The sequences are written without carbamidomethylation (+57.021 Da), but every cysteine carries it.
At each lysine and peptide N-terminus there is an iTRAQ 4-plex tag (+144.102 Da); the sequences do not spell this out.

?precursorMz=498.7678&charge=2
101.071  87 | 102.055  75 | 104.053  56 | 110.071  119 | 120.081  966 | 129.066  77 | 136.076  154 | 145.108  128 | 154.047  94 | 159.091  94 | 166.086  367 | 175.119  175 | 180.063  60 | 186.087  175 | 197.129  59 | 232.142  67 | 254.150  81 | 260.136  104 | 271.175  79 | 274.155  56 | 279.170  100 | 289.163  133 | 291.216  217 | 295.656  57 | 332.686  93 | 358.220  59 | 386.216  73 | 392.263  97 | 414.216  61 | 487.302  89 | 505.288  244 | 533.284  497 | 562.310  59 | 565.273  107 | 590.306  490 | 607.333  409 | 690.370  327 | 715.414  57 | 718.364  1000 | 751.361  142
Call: SGPFGQIF - tentative, 50% or SGPFGQLF - tentative, 50%
The sequence fits with Ile and with Leu.
Annotation (first sequence):
101.071  87 immonium Q | 102.055  75 ? | 104.053  56 ? | 110.071  119 ? | 120.081  966 immonium F | 129.066  77 ? | 136.076  154 ? | 145.108  128 tag ion | 154.047  94 ? | 159.091  94 ? | 166.086  367 y1 | 175.119  175 ? | 180.063  60 ? | 186.087  175 internal GQ | 197.129  59 ? | 232.142  67 b1 | 254.150  81 ? | 260.136  104 ? | 271.175  79 ? | 274.155  56 ? | 279.170  100 y2 | 289.163  133 b2 | 291.216  217 ? | 295.656  57 ? | 332.686  93 ? | 358.220  59 a3 | 386.216  73 b3 | 392.263  97 ? | 414.216  61 ? | 487.302  89 ? | 505.288  244 a4 | 533.284  497 b4 | 562.310  59 a5 | 565.273  107 ? | 590.306  490 b5 | 607.333  409 ? | 690.370  327 a6 | 715.414  57 ? | 718.364  1000 b6 | 751.361  142 ?

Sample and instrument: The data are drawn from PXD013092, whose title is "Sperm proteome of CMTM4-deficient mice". Sample source (organism): Mus musculus. Protein digestion was performed with trypsin. Note that the instrument was Q Exactive.